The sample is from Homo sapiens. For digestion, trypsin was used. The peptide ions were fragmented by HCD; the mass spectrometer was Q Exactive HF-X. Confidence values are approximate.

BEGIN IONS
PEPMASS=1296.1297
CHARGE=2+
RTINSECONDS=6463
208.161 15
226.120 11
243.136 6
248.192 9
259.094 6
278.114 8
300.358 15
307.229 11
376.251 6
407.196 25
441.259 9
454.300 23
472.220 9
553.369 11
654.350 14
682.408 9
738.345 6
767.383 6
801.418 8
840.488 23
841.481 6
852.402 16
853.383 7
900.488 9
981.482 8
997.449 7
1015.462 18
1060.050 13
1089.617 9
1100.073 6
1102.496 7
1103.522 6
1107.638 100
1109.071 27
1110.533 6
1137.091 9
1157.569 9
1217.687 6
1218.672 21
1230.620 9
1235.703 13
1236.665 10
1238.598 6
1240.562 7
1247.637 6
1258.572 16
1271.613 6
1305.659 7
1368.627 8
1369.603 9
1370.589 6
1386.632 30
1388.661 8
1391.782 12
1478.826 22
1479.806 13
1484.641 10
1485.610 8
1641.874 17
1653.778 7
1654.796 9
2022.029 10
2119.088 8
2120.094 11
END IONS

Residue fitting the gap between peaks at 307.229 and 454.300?
The difference is 147.071, which corresponds to phenylalanine (F), residue mass 147.068.

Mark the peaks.
208.16: y2; 307.23: y3; 454.30: y4; 553.37: y5; 682.41: y6; 840.49: y8; 1107.64: y11; 1235.70: y12; 1391.78: y14; 1478.83: y15; 1641.87: y16; 1157.57: y22 2+; 278.11: b3; 472.22: b5; 1089.62: y11-H2O; 1217.69: y12-H2O; 1218.67: y12-NH3; 2022.03: y20-H3PO4; 2119.09: y21-H3PO4; 1060.05: y21-H3PO4 2+; 1137.09: y23-H3PO4 2+; 852.40: b9-H3PO4; 1015.46: b10-H3PO4; 1102.50: b11-H3PO4; 1258.57: b13-H3PO4; 1386.63: b14-H3PO4; 1653.78: b17-H3PO4; 226.12: internal QP; 407.20: internal PPPD; 2120.09: y21-H3PO4 iso1

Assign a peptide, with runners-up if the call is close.
1. YGGPPPDS[Phospho]VYSGVQPGIGTEVFVGK[Label:2H(4)] - near certain

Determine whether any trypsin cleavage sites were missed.
No.

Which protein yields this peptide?
Heterogeneous nuclear ribonucleoprotein R (HNRNPR, O43390), residues 147 to 171.

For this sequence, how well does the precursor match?
The deviation from the calculated m/z of 1296.1220 is +5.9 ppm.